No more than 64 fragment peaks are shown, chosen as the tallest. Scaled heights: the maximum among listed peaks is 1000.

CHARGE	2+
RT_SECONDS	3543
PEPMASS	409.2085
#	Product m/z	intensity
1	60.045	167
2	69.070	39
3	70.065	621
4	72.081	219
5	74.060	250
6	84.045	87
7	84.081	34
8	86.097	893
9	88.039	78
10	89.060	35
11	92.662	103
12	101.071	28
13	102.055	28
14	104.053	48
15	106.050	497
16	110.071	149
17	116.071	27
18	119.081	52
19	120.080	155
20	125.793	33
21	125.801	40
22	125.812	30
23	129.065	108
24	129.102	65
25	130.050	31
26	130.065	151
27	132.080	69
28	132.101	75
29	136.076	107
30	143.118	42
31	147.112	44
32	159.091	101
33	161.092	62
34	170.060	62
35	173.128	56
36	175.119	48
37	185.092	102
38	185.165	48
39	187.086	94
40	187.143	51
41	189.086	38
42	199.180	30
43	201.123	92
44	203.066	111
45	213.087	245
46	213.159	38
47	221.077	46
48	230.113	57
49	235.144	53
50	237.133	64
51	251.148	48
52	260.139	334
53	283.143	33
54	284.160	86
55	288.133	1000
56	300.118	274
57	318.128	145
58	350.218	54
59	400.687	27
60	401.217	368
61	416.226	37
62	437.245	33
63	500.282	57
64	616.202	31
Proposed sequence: TWLVPDS
Confidence: very likely, 95%
Modifications: none
Calculated mass: 816.4018 Da
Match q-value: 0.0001
Precursor neutral mass: 816.402 Da
Residues the ladder does not order: T1-W2
Interpreted peaks:
288.133	b2
86.097	imm(L/I)
70.065	imm(P)
106.050	y1
401.217	b3
260.139	a2
300.118	y3-18
74.060	a1
213.087	int. PD
72.081	imm(V)
60.045	imm(S)
318.128	y3
203.066	y2-18
185.092	int. PD-28
159.091	imm(W)
88.039	y1-18
500.282	b4
185.165	int. LV-28
221.077	y2
213.159	int. LV

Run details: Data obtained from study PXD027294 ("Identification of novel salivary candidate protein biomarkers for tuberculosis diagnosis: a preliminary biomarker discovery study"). In terms of species, the sample is from Homo sapiens. Sample conditions: material: saliva. Enzyme used for proteolysis: trypsin. Instrument and fragmentation method: Q Exactive, HCD.